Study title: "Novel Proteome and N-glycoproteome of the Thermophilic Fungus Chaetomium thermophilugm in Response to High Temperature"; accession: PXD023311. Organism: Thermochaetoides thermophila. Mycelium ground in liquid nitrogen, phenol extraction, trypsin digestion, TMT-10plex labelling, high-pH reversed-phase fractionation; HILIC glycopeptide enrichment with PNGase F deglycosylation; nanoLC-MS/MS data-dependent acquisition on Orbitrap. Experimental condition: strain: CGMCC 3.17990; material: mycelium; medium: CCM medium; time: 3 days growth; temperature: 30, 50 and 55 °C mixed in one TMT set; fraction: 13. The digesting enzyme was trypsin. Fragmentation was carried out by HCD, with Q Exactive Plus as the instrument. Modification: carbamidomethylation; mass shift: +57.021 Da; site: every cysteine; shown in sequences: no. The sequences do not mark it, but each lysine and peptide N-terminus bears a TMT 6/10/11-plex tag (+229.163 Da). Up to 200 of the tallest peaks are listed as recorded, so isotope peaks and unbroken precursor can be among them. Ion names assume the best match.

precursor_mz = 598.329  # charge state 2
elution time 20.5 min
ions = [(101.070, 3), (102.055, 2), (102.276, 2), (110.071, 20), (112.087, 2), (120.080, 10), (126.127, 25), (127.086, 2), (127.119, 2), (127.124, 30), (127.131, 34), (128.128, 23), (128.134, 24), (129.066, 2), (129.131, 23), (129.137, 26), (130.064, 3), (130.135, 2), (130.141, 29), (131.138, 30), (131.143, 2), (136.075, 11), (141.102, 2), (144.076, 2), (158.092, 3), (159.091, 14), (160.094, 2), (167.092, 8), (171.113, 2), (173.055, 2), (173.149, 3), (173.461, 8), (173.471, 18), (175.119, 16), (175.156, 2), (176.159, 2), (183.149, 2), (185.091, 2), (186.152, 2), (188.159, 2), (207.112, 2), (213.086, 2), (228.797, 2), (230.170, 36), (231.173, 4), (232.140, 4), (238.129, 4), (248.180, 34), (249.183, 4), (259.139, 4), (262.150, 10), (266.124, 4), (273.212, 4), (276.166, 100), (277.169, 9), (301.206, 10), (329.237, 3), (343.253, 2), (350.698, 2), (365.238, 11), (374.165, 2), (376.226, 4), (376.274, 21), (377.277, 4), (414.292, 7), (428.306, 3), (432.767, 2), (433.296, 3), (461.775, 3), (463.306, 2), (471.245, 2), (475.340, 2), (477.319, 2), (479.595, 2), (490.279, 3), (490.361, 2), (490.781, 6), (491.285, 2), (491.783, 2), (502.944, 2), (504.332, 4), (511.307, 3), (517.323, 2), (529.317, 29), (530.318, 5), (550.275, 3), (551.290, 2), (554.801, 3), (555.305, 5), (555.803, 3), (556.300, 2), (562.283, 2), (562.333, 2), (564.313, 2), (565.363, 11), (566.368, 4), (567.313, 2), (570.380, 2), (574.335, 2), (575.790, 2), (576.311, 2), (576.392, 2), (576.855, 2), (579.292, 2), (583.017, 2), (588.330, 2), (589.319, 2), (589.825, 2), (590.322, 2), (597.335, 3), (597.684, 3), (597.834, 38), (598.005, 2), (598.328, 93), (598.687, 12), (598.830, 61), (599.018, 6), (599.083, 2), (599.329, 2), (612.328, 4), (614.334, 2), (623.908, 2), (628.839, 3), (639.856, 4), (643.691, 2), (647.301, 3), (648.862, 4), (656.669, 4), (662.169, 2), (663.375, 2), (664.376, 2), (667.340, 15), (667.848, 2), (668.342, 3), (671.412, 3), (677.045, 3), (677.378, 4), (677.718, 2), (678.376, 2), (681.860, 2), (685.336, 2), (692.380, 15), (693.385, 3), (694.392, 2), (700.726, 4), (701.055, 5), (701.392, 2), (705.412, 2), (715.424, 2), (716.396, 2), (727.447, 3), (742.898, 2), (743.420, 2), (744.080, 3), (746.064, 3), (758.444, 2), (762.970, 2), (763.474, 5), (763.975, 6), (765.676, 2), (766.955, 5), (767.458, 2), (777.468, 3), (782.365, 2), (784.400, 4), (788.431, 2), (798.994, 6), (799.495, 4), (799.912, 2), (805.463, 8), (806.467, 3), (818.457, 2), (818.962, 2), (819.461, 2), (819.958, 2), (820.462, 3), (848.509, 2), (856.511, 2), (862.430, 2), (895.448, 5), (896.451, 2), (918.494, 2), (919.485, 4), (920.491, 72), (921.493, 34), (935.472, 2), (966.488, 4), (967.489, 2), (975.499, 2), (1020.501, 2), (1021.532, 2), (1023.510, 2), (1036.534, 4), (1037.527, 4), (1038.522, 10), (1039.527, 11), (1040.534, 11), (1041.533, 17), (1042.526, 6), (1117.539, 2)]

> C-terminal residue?
The residue is arginine (R).

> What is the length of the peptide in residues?
Length: 8 residues.

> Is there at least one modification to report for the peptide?
The answer is yes: deamidation on N6.

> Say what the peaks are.
ion	m/z
y1	175.12
y2	276.17
y5	667.34
y6	782.37
y7	895.45
b1	301.21
b2	414.29
b3	529.32
b4	692.38
b5	805.46
b6	920.49
b7	1021.53
y1-17	158.09
y2-17	259.14
y3-17	374.17
b3-18	511.31
a1	273.21
a5	777.47
prec-18^2+	589.32
prec^2+	598.33
imm. R-17	112.09
imm. Y	136.08
intact tag	230.17
tag reporter	126.13
tag reporter	127.12
tag reporter	127.12
tag reporter	127.13
tag reporter	128.13
tag reporter	128.13
tag reporter	129.13
tag reporter	129.14
tag reporter	130.14
tag reporter	130.14
tag reporter	131.14
tag reporter	131.14
intact tag iso1	231.17
y2 iso1	277.17
b3 iso1	530.32
prec-18^2+ iso1	589.83
prec-18^2+ iso2	590.32
prec^2+ iso1	598.83
prec^2+ iso2	599.33
y5 iso1	668.34
b4 iso1	693.39
b4 iso2	694.39
b5 iso1	806.47
y7 iso1	896.45
b6 iso1	921.49

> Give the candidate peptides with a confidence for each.
1) AIDYLN[Deamidated]TR: 99%

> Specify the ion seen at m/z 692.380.
That's b4 at m/z 692.380, in other words the first 4 residues (AIDY), charge 1+.

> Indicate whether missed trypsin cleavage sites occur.
No missed sites.

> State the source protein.
Phosphoenolpyruvate carboxykinase (ATP) (CTHT_0044390, G0S935, Chaetomium thermophilum), residues 156 to 163.